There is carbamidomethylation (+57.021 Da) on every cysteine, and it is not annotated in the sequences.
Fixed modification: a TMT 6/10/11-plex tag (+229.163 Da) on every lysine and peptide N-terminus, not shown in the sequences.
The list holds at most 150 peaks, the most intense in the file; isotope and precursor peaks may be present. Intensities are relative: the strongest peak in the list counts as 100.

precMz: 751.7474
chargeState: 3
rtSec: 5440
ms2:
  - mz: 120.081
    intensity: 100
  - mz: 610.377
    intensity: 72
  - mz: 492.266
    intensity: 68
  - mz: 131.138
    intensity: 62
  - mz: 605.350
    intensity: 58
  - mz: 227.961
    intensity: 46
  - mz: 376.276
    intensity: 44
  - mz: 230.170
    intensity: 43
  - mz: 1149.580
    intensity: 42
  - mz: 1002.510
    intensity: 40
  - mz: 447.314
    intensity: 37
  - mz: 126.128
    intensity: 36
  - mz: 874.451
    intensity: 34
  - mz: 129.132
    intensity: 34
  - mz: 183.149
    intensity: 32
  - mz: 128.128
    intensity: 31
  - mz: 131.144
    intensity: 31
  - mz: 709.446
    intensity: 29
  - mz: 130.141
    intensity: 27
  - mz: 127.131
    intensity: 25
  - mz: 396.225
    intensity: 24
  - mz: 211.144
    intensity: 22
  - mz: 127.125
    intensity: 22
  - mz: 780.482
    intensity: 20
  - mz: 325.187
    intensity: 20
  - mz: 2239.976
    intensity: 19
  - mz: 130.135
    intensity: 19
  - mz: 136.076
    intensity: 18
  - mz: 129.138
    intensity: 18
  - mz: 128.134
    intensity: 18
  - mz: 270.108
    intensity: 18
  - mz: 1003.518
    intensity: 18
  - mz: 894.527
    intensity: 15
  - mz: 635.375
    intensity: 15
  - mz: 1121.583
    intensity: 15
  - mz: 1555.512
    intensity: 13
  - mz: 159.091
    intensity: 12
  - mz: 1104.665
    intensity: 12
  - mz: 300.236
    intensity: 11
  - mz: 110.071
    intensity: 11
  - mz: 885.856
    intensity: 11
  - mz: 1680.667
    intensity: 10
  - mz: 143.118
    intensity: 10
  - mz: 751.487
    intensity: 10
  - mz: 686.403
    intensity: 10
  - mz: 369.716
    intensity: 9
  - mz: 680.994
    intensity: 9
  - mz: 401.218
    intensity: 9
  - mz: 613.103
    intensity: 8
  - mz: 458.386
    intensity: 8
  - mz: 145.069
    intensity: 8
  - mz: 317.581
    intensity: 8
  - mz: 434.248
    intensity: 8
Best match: FDIPGDAGFPLNAVYAK
Conf.: confident
Formula: C101[13C]8H163N21[15N]2O28
Theoretical neutral mass: 2252.2247 Da
Mass error: -1.9 ppm
Matched intensity: 82%
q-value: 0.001
Residues the ladder does not order: F1-D2, P4-D6, A7-G8, P10-L11
Peak identities:
  120.08 immonium F
  126.13 reporter ion
  127.13 reporter ion
  127.13 reporter ion
  128.13 reporter ion
  128.13 reporter ion
  129.13 reporter ion
  129.14 reporter ion
  130.14 reporter ion
  130.14 reporter ion
  131.14 reporter ion
  131.14 reporter ion
  136.08 immonium Y
  183.15 internal-IP-CO
  211.14 internal-IP
  230.17 tag ion
  270.11 internal-PGD
  325.19 internal-PLN
  376.28 y1
  396.23 internal-PLNA
  447.31 y2
  492.27 b2
  605.35 b3
  610.38 y3
  709.45 y4
  780.48 y5
  874.45 b6
  894.53 y6
  1002.51 b8
  1003.52 b8 iso1
  1104.67 y8
  1121.58 a9
  1149.58 b9

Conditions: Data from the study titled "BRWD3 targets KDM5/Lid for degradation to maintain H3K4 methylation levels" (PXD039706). Sample: Drosophila melanogaster. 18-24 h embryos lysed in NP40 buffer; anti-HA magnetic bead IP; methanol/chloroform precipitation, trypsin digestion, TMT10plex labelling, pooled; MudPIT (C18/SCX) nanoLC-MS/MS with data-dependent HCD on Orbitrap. Recorded for this sample: material: embryos; time: 18-24 h after egg laying; extract: anti-HA immunoprecipitation; mixed conditions: BRWD3-HA IP and Oregon-R control IP, 3 replicates each. Digest: trypsin. MS/MS on Orbitrap Fusion, fragmentation by HCD.